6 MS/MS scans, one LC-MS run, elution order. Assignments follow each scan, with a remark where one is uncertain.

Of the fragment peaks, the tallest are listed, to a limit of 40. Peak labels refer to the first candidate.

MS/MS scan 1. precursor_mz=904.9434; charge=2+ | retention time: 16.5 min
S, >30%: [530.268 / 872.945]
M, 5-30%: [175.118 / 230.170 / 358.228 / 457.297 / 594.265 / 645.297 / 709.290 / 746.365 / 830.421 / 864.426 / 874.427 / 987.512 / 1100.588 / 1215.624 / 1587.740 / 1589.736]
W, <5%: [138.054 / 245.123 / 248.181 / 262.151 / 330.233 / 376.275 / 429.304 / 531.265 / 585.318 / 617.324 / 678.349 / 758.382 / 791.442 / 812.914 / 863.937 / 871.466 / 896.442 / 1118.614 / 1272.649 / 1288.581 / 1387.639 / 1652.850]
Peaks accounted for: {"y1 +R": 175.118, "y2 +S": 262.151, "y5 +GQM(+15.99)": 594.265, "y6 +N(+0.98)": 709.290, "b1 +(+229.16)-Q": 358.228, "b2 +V": 457.297, "b3 +C(+57.02)": 617.324, "b4 +E": 746.365, "b5 +Q": 874.427, "b6 +L": 987.512, "b7 +I": 1100.588, "b8 +N(+0.98)": 1215.624, "b9 +G": 1272.649, "y2-NH3": 245.123, "y5-CH4SO": 530.268, "y6-CH4SO": 645.297, "y7-CH4SO": 758.382, "y8-CH4SO": 871.466, "a1": 330.233, "a2": 429.304, "parent-CH4SO 2+": 872.945, "parent-NH3 2+": 896.442, "tag ion": 230.170}
Peptide: (+229.16)-QVC(+57.02)EQLIN(+0.98)GQM(+15.99)SR
Confidence in the match: high, 99%

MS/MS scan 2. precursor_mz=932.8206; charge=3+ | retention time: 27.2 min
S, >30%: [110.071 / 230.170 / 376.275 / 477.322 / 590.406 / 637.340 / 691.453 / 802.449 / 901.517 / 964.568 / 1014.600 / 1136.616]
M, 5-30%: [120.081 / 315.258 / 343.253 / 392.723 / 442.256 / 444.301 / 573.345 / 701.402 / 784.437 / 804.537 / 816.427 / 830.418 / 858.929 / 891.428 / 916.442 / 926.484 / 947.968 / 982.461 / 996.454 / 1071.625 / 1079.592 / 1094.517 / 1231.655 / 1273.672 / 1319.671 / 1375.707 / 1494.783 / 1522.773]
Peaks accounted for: {"y1 +K(+229.16)": 376.275, "y2 +T": 477.322, "y3 +L": 590.406, "y4 +T": 691.453, "y5 +L": 804.537, "y6 +C(+57.02)": 964.568, "y7 +D": 1079.592, "y8 +G": 1136.616, "y9 +H": 1273.672, "y9 2+": 637.340, "y14 2+": 891.428, "y15 2+ +I": 947.968, "b1 +(+229.16)-L": 343.253, "b2 +T": 444.301, "b3 +E": 573.345, "b4 +Q": 701.402, "b5 +T": 802.449, "b6 +V": 901.517, "b7 +I": 1014.600, "b8 +G": 1071.625, "b9 +C(+57.02)": 1231.655, "b11 +SG": 1375.707, "b12 +F": 1522.773, "b13 2+ +H": 830.418, "b14 2+ +G": 858.929, "b15 2+ +D": 916.442, "b16 2+ +C(+57.02)": 996.454, "b5-H2O": 784.437, "b18-H2O 2+": 1094.517, "a1": 315.258, "a12": 1494.783, "parent-H2O 3+": 926.484, "immonium H": 110.071, "immonium F": 120.081, "tag ion": 230.170}
Peptide: (+229.16)-LTEQTVIGC(+57.02)SGFHGDC(+57.02)LTLTK(+229.16) as its M+1 isotope
Confidence in the match: high, 99%

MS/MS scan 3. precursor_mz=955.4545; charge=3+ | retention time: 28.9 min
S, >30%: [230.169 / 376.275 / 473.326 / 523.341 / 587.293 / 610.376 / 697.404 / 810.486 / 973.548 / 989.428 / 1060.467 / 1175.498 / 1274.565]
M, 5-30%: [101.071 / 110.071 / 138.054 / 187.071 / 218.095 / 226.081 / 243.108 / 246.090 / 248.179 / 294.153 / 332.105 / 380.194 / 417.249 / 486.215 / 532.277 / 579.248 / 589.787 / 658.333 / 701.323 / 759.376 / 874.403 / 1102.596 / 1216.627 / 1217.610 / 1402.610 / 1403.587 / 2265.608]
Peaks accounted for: {"y1 +K(+229.16)": 376.275, "y2 +F": 523.341, "y3 +S": 610.376, "y4 +S": 697.404, "y5 +L": 810.486, "y6 +Y": 973.548, "y7 +E": 1102.596, "y8 +N": 1216.627, "b3 +(+229.16)-NQD": 587.293, "b4 +A": 658.333, "b5 +T": 759.376, "b6 +D": 874.403, "b7 +D": 989.428, "b8 +A": 1060.467, "b9 +D": 1175.498, "b10 +V": 1274.565, "b11 +Q": 1402.610, "int(DA)": 187.071, "int(NM-CO)": 218.095, "int(QN)": 243.108, "int(NM)": 246.090, "int(TDD)": 332.105, "immonium Q": 101.071, "tag ion": 230.169}
Peptide: (+229.16)-NQDATDDADVQNMNEYLSSFK(+229.16) as its M+1 isotope
Confidence in the match: high, 99%

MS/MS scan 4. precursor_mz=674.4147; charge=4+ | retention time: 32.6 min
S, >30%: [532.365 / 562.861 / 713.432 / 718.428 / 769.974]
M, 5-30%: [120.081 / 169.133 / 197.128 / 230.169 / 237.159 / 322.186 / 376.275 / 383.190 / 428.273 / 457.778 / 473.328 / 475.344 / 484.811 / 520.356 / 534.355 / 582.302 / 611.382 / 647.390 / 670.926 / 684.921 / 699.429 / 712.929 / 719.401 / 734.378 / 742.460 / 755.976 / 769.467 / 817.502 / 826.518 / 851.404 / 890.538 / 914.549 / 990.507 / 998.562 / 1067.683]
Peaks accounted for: {"y1 +K(+229.16)": 376.275, "y2 +V": 475.344, "y3 +G": 532.365, "y4 +D": 647.390, "y5 +A": 718.428, "y6 +V": 817.502, "y7 +P": 914.549, "y7 2+": 457.778, "b4 2+": 428.273, "b5 2+ +I": 484.811, "b6 2+ +V": 534.355, "b7 2+ +G": 562.861, "b8 2+ +P": 611.382, "b9 2+ +F": 684.921, "b10 2+ +G": 713.432, "b11 2+ +L": 769.974, "b12 2+ +L": 826.518, "b13 2+ +Q": 890.538, "int(PV-CO)": 169.133, "int(PV)": 197.128, "int(PVAD)": 383.190, "immonium F": 120.081, "tag ion": 230.169}
Peptide: (+229.16)-K(+229.16)GPNIVGPFGLLQPVADGVK(+229.16) as its M+1 isotope
Confidence in the match: high, 99%

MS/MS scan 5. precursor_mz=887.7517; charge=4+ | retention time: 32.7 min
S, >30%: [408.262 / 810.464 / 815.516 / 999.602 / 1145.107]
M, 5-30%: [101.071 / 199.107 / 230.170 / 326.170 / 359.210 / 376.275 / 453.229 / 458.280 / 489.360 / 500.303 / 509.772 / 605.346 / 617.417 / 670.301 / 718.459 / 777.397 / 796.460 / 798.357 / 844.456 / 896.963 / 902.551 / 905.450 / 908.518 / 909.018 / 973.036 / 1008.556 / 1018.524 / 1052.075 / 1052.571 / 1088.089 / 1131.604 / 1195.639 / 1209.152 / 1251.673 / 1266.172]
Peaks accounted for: {"y1 +K(+229.16)": 376.275, "y2 +L": 489.360, "y3 +Q": 617.417, "y4 +T": 718.459, "y5 +P": 815.516, "y5 2+": 408.262, "y6 +S": 902.551, "y7 +P": 999.602, "y7 2+": 500.303, "b1 +(+229.16)-E": 359.210, "b2 +V": 458.280, "b3 +F": 605.346, "b5 +GD": 777.397, "b6 +Q": 905.450, "b7 +L": 1018.524, "b10 2+ +LMK(+229.16)": 810.464, "int(PT)": 199.107, "immonium Q": 101.071, "tag ion": 230.170}
Peptide: (+229.16)-EVFGDQLLMK(+229.16)P(+15.99)VEASADQLPSPTQLK(+229.16) as its M+3 isotope
Confidence in the match: low, 45%
Runners-up: (+229.16)-EVFGDQLLMK(+229.16)PVEASADQLP(+15.99)SPTQLK(+229.16) as its M+3 isotope - very low, 35%; (+229.16)-EVFGDQLLM(+15.99)K(+229.16)PVEASADQLPSPTQLK(+229.16) as its M+3 isotope - very low, 10%

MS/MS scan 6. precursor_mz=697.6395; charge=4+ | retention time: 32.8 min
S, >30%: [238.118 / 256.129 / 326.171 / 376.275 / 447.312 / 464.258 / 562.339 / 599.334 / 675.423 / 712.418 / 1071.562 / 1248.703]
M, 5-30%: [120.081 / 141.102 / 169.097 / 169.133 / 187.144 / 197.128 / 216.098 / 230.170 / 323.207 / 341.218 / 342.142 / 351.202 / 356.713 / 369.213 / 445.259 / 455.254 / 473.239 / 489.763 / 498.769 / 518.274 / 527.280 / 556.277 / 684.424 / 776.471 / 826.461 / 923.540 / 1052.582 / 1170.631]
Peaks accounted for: {"y1 +K(+229.16)": 376.275, "y2 +A": 447.312, "y3 +D": 562.339, "y4 +I": 675.423, "y5 +T": 776.471, "y6 +F": 923.540, "y7 +E": 1052.582, "y9 +PV": 1248.703, "b3 +(+229.16)-ASG": 445.259, "b5 +PG": 599.334, "b6 +L": 712.418, "b7 +N": 826.461, "b10 +TSG": 1071.562, "b11 +V": 1170.631, "a6": 684.424, "int(PA-CO)": 141.102, "int(PA)": 169.097, "int(VP-CO)": 169.133, "int(VP)": 197.128, "int(NT)": 216.098, "int(PAS-H2O)": 238.118, "int(PAS)": 256.129, "int(PVE)": 326.171, "int(PASL)": 369.213, "int(PVEF)": 473.239, "immonium F": 120.081, "tag ion": 230.170}
Peptide: (+229.16)-ASGPGLNTSGVPASLPVEFTIDAK(+229.16) as its M+1 isotope
Confidence in the match: high, 99%

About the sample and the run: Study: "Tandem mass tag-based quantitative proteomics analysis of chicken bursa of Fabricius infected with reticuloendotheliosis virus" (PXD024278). Sample origin: Gallus gallus. Recorded for this sample: strain: specific-pathogen-free chicken; material: bursa of Fabricius; fraction: 5. Digest: trypsin. Mass spectrometer: Q Exactive Plus. Fragmentation method: HCD.